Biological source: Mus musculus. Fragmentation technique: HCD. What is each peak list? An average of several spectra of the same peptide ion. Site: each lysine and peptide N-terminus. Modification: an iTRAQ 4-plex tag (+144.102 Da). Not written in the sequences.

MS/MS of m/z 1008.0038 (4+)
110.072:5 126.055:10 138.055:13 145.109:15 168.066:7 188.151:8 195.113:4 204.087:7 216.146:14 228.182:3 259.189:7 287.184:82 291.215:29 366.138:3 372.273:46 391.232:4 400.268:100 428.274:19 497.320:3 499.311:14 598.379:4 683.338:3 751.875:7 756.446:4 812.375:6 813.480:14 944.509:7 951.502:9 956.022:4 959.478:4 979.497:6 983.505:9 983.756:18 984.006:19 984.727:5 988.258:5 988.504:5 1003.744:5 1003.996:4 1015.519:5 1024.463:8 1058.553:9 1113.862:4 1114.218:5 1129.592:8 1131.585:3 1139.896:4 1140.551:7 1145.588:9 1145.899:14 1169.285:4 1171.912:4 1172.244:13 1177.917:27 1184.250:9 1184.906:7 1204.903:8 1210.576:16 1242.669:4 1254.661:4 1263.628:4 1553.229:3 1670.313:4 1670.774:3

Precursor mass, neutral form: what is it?
4027.986 Da, i.e. (m/z − 1.00728) × 4.

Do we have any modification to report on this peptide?
Modified: yes (phosphorylation on S16).

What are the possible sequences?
{"AAIPPPVYEEPDRPRS[Phospho]PTGPSNSFLANMGGTVAHK": "95%"}

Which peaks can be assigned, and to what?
[(400.268, "b(3)"), (287.184, "b(2)"), (372.273, "a(3)"), (291.215, "y(1)"), (984.006, "prec-H3PO4++++ 2nd isotope"), (428.274, "y(2)"), (983.756, "prec-H3PO4++++ isotope"), (1210.576, "y(32)+++"), (145.109, "intact tag"), (216.146, "b(1)"), (499.311, "y(3)"), (1058.553, "y(9)"), (983.505, "prec-H3PO4++++"), (951.502, "b(16)-H3PO4++"), (1129.592, "y(10)"), (188.151, "a(1)"), (944.509, "y(8)"), (259.189, "a(2)"), (110.072, "H immonium"), (1003.744, "prec-NH3++++"), (1015.519, "y(19)++"), (756.446, "y(6)"), (391.232, "internal-PPPV"), (1003.996, "prec-NH3++++ isotope"), (1254.661, "y(23)-H3PO4++"), (1242.669, "y(11)"), (598.379, "y(4)"), (195.113, "internal-PP"), (497.320, "b(4)"), (683.338, "internal-PPPVYE")]

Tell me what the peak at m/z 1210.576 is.
The peak at m/z 1210.576 is the ion y(32)+++, which here means the last 32 residues (PPPVYEEPDRPRSPTGPSNSFLANMGGTVAHK), charge 3+.